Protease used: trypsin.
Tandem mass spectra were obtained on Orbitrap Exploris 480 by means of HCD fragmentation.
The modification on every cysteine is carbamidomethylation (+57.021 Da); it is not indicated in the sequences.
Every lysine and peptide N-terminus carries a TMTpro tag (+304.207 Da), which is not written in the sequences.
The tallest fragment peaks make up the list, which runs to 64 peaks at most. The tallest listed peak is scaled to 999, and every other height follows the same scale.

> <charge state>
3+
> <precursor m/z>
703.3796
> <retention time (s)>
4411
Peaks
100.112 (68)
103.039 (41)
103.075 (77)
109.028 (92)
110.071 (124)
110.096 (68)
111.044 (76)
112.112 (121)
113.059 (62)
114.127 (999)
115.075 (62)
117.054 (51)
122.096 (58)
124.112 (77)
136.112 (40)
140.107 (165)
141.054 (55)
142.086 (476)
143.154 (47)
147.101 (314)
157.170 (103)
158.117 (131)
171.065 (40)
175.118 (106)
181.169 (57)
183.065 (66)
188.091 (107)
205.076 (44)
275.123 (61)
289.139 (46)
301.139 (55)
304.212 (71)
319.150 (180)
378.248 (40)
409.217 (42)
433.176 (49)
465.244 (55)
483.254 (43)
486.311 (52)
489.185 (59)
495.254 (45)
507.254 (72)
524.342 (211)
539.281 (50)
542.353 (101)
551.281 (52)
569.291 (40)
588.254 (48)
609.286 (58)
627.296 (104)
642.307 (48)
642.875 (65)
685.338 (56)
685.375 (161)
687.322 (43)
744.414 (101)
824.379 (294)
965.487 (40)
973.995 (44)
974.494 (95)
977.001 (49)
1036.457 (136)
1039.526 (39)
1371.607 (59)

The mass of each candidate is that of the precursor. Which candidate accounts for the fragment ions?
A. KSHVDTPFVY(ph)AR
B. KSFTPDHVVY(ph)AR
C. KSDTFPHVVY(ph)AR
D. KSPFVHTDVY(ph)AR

Candidate B. Match counts for b and y ions: 4 for A, 9 for B, 7 for C and 4 for D.

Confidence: almost certain, 99%
Matched peaks: 110.071 (H immonium) | 175.118 (y1) | 486.311 (b3++) | 489.185 (y3) | 588.254 (y4) | 642.875 (b6++) | 687.322 (y5) | 824.379 (y6) | 1036.457 (y8) | 1371.607 (y11)